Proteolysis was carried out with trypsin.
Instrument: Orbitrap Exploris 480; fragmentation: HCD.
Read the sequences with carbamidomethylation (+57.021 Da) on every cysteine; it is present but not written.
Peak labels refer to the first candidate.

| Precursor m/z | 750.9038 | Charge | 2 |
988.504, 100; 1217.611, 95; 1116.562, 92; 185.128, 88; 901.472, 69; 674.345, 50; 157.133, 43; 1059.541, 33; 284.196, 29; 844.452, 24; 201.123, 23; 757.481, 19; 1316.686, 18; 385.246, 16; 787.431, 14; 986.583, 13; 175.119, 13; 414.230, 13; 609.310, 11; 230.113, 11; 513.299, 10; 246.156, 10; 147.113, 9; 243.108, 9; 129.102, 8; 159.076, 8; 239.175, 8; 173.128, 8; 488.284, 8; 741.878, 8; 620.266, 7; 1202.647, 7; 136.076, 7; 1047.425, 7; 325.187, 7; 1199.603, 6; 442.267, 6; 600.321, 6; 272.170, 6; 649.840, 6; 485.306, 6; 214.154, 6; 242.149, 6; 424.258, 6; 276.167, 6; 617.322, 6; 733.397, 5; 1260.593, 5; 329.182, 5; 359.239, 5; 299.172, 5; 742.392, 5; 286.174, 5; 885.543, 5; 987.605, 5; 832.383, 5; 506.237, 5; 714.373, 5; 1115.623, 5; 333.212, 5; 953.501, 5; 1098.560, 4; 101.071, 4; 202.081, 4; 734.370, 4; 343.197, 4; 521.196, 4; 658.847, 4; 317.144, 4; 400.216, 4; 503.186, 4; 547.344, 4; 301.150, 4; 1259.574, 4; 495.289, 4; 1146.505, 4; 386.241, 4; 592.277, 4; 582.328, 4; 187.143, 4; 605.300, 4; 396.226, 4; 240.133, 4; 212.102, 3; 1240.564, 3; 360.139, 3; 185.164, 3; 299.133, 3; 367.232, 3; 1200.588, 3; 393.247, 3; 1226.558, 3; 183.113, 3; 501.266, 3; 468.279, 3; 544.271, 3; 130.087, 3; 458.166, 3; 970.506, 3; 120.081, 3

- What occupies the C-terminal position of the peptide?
  It is arginine (R).

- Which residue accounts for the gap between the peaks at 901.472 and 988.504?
  The residue matching the gap of 87.032 is serine (S), residue mass 87.032.

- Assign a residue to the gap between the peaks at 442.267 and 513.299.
  A gap of 71.032 fits alanine (A), residue mass 71.037.

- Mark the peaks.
  y1 +R at 175.12, y2 +A at 246.16, y3 +I at 359.24, y4 +E at 488.28, y5 +E at 617.32, y6 +G at 674.35, y7 +I at 787.43, y8 +G at 844.45, y9 +G at 901.47, y10 +S at 988.50, y11 +A at 1059.54, y12 +G at 1116.56, y13 +T at 1217.61, y13(2+) at 609.31, y14 +V at 1316.69, y14(2+) at 658.85, b2 +AL at 185.13, b3 +V at 284.20, b4 +T at 385.25, b5 +G at 442.27, b6 +A at 513.30, b9 +SGG at 714.37, y12-18 at 1098.56, y13-18 at 1199.60, y13-17 at 1200.59, y14-18(2+) at 649.84, b4-18 at 367.23, b5-18 at 424.26, b6-18 at 495.29, b7-18 at 582.33, a2 at 157.13, a6 at 485.31, parent-17(2+) at 742.39, int TG at 159.08, int VT-28 at 173.13, int VT-18 at 183.11, int VT at 201.12, int SGG at 202.08, int TGA-18 at 212.10, int TGA at 230.11, int TGAS at 317.14, int VTGA at 329.18

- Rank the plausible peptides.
  ALVTGASGGIGEEIAR, 99%
Further peaks fit a co-eluting peptide: ALNSETQPITISVK, charge 2, m/z 750.92; its peaks: y1 at 147.11, b3 at 299.17, y3 at 333.21, y5 at 547.34, y7 at 757.48, y8 at 885.54, y9 at 986.58, y10 at 1115.62